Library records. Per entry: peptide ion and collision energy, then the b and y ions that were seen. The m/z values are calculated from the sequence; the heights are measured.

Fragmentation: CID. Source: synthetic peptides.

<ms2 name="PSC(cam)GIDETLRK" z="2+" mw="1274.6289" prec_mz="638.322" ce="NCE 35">
<MZ>185.092 303.214 345.123 402.144 416.298 466.264 515.228 517.346 546.279 565.269 589.795 630.255 646.388 759.298 761.415 860.345 874.499 931.521 973.430 1091.551 1129.531 1178.583</MZ>
<intensity>3 10 10 12 7 3 25 28 100 55 82 67 67 7 83 2 15 55 3 25 10 18</intensity>
<ann>"b2" "y2" "b3" "b4" "y3" "y8 2+" "b5" "y4" "y9 2+" "b10 2+" "y10 2+" "b6" "y5" "b7" "y6" "b8" "y7" "y8" "b9" "y9" "b10" "y10"</ann>
</ms2>

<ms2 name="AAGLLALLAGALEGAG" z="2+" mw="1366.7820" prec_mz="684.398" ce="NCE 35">
<MZ>204.098 313.187 333.140 426.271 446.225 497.308 517.262 574.283 610.392 645.320 723.476 758.404 794.513 851.535 871.488 922.572 942.525 1035.656 1055.609 1164.699 1221.720</MZ>
<intensity>1 4 8 11 19 25 9 57 68 67 91 75 100 23 30 35 13 25 5 29 23</intensity>
<ann>"y3" "b4" "y4" "b5" "y5" "b6" "y6" "y7" "b7" "y8" "b8" "y9" "b9" "b10" "y10" "b11" "y11" "b12" "y12" "b13" "b14"</ann>
</ms2>

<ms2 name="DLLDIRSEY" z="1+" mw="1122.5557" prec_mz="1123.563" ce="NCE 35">
<MZ>457.229 554.257 667.341 726.414 782.368 813.446 895.452 942.489 1008.536</MZ>
<intensity>2 4 100 7 4 2 1 17 65</intensity>
<ann>"b4" "y4" "y5" "b6" "y6" "b7" "y7" "b8" "y8"</ann>
</ms2>

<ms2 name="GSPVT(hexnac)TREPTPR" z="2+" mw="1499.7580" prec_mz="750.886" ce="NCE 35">
<MZ>272.172 341.182 428.735 451.733 470.272 516.254 580.799 599.315 645.309 678.859 856.464 902.458 1031.500 1160.591 1229.601 1326.654</MZ>
<intensity>5 1 2 27 100 1 10 8 1 19 1 5 95 2 4 2</intensity>
<ann>"y2" "b4" "y7 2+" "b7 2+" "y4" "b8 2+" "y8 2+" "y5" "b5" "y10 2+" "y7" "b7" "b8" "y8" "b10" "b11"</ann>
</ms2>

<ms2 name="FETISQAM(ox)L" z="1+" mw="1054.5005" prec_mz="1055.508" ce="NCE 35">
<MZ>350.174 378.166 478.233 491.250 565.265 578.282 678.349 706.341 777.378 779.397 908.439 924.413</MZ>
<intensity>15 4 20 3 100 4 26 25 72 54 2 64</intensity>
<ann>"y3" "b3" "y4" "b4" "y5" "b5" "y6" "b6" "b7" "y7" "y8" "b8"</ann>
</ms2>

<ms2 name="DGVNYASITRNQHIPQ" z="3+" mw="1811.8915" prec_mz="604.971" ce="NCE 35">
<MZ>244.129 272.124 386.167 446.741 497.265 549.230 553.807 597.323 632.841 714.373 728.850 736.374 771.395 785.392 820.929 833.918</MZ>
<intensity>13 6 2 2 3 5 4 9 43 29 3 1 100 16 6 3</intensity>
<ann>"y2" "b3" "b4" "y7 2+" "y8 2+" "b5" "y9 2+" "y10 2+" "y11 2+" "y12 2+" "b13 2+" "y6" "y13 2+" "b14 2+" "y14 2+" "b15 2+"</ann>
</ms2>

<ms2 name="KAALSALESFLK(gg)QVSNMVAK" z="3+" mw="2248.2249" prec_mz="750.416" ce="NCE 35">
<MZ>218.150 236.150 271.176 271.668 281.655 317.218 325.171 328.211 374.705 384.261 436.248 438.734 448.259 471.293 509.782 542.330 559.803 562.302 566.324 616.345 649.334 655.414 687.393 689.879 733.395 784.456 797.917 800.956 844.473 854.459 871.488 876.461 889.977 901.494 933.493 967.014 990.035 1016.548 1018.557 1025.554 1052.067 1061.072 1118.599 1131.641 1231.683 1373.779 1378.751 1465.783 1501.837</MZ>
<intensity>5 2 5 1 1 11 4 3 4 14 6 6 13 13 5 18 41 21 9 34 95 27 42 19 34 37 15 40 21 21 23 91 16 28 33 13 20 50 43 38 41 100 26 52 7 5 3 3 1</intensity>
<ann>"y2" "b5 2+" "b3" "b6 2+" "y5 2+" "y3" "y6 2+" "b7 2+" "y7 2+" "b4" "b9 2+" "y8 2+" "y4" "b5" "b10 2+" "b6" "y9 2+" "y5" "b11 2+" "y10 2+" "y6" "b7" "b12 2+" "y11 2+" "y12 2+" "b8" "y13 2+" "b14 2+" "b15 2+" "y14 2+" "b9" "y8" "y15 2+" "b16 2+" "y16 2+" "b17 2+" "y17 2+" "b18 2+" "b10" "y18 2+" "b19 2+" "y19 2+" "y9" "b11" "y10" "b12" "y11" "y12" "b13"</ann>
</ms2>